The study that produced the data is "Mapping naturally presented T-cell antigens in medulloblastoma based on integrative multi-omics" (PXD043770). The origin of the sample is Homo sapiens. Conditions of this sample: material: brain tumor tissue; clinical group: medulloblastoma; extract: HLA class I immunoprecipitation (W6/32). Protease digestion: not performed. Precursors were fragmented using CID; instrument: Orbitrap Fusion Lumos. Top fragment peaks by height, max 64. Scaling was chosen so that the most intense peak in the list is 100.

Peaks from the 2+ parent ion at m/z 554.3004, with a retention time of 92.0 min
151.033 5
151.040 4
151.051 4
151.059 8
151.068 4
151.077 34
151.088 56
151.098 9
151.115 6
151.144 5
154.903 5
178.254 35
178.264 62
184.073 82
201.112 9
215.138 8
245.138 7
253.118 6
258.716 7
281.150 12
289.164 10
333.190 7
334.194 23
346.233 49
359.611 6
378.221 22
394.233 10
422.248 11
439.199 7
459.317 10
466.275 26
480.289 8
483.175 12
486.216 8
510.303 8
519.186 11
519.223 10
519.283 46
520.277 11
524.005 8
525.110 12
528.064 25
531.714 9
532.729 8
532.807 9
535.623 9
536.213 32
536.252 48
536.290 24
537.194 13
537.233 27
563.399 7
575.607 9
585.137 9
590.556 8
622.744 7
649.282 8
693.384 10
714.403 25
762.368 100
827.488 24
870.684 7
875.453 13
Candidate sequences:
1. DEQIYIITL 80%
2. EYENLLLTL 20%
Precursor neutral mass: 1106.586 Da
Labelled peaks, assuming the first:
151.033 5 unassigned
151.040 4 unassigned
151.051 4 unassigned
151.059 8 unassigned
151.068 4 unassigned
151.077 34 unassigned
151.088 56 unassigned
151.098 9 unassigned
151.115 6 unassigned
151.144 5 unassigned
154.903 5 unassigned
178.254 35 unassigned
178.264 62 unassigned
184.073 82 unassigned
201.112 9 unassigned
215.138 8 y2-H2O
245.138 7 unassigned
253.118 6 unassigned
258.716 7 unassigned
281.150 12 unassigned
289.164 10 unassigned
333.190 7 unassigned
334.194 23 unassigned
346.233 49 y3
359.611 6 unassigned
378.221 22 unassigned
394.233 10 unassigned
422.248 11 unassigned
439.199 7 unassigned
459.317 10 y4
466.275 26 unassigned
480.289 8 unassigned
483.175 12 unassigned
486.216 8 b4
510.303 8 unassigned
519.186 11 unassigned
519.223 10 unassigned
519.283 46 unassigned
520.277 11 unassigned
524.005 8 unassigned
525.110 12 unassigned
528.064 25 unassigned
531.714 9 unassigned
532.729 8 unassigned
532.807 9 unassigned
535.623 9 unassigned
536.213 32 unassigned
536.252 48 unassigned
536.290 24 unassigned
537.194 13 unassigned
537.233 27 unassigned
563.399 7 unassigned
575.607 9 unassigned
585.137 9 unassigned
590.556 8 unassigned
622.744 7 unassigned
649.282 8 b5
693.384 10 unassigned
714.403 25 unassigned
762.368 100 b6
827.488 24 unassigned
870.684 7 unassigned
875.453 13 b7